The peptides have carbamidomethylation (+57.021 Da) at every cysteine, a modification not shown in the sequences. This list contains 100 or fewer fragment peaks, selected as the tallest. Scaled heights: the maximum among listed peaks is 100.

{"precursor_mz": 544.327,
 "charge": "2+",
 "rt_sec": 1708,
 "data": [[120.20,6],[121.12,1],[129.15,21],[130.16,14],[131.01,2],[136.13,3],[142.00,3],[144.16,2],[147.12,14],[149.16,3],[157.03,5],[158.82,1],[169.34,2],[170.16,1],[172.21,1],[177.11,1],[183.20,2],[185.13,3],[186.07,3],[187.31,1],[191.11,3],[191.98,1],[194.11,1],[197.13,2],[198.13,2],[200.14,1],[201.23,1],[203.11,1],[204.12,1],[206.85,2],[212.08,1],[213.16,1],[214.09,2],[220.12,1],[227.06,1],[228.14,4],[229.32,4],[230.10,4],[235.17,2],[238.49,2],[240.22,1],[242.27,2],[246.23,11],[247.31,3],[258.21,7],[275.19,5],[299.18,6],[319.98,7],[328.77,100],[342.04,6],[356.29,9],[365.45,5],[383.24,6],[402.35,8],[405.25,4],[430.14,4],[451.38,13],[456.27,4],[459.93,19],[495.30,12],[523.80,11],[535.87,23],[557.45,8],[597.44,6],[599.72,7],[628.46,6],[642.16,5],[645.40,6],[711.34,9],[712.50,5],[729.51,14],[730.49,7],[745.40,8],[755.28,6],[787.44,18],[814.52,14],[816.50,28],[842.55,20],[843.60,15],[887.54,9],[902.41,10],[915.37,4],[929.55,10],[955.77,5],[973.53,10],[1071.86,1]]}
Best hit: RTLADATIVK
Posterior probability: 0.99
Mods: none; Calculated mass: 1086.6397 Da
Explained peaks: a1 or y1-H2O 129.15, b8 842.55, y1 147.12, b7 729.51, a8 814.52, y2 246.23, b7-H2O 711.34, b5 557.45, b2 258.21, b7 M+1 730.49, y2-NH3 229.32, y2-H2O 228.14

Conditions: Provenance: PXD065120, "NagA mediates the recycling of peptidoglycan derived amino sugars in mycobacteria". The analysed material came from Mycolicibacterium smegmatis. Recorded for this sample: material: whole cells; medium: Middlebrook 7H9; time: mid-exponential phase (OD600 0.8); genotype: wild type. Protein cleavage by trypsin. Data acquired on Orbitrap Fusion. Fragment tolerance: 0.5 m/z.